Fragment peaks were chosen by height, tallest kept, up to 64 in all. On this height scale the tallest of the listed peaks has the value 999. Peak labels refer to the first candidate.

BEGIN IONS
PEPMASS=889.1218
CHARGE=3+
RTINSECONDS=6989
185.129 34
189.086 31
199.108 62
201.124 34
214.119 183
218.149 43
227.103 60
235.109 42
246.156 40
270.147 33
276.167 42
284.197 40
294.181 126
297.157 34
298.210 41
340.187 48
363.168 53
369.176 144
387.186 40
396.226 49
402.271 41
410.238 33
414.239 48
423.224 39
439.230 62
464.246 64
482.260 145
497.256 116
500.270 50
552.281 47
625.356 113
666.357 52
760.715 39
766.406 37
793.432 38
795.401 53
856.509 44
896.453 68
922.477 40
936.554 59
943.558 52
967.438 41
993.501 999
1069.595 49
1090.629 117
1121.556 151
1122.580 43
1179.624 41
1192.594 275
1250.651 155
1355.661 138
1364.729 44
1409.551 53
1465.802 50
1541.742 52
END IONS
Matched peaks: 276.17 y2, 439.23 y3, 666.36 y5, 795.40 y6, 896.45 y7, 993.50 y8, 497.26 y8^2, 1121.56 y9, 1192.59 y10, 1355.66 y11, 1541.74 y12, 189.09 b2, 387.19 b4, 500.27 b5, 552.28 y9-H2O^2, 369.18 b4-H2O, 482.26 b5-H2O, 922.48 b9-H2O, 185.13 int. LA, 199.11 int. PT, 227.10 int. PE, 235.11 int. YA, 297.16 int. AQP, 340.19 int. IPE, 363.17 int. YAQ, 625.36 int. PELTLA
Call: TSPTIPELTLAWYAQPTEQVYTR
How sure: confident
PTMs: none
Molecular formula: C122H185N29O38
Calculated monoisotopic mass: 2664.3435 Da
Error: +0.0 ppm
Share of listed intensity explained: 64%
Bond coverage: 13 of 22
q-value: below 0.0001
Order taken from the database: T1-S2, P3-T4, P6-A11, Q19-V20, T22-R23

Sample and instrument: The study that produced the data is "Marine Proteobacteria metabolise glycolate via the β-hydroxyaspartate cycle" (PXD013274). The sample derives from Paracoccus denitrificans PD1222. Recorded for this sample: strain: PD1222; material: cells; time: mid-exponential phase; extract: SDS lysate, tryptic peptides (SP3). The proteins underwent trypsin digestion. Acquired on Q Exactive.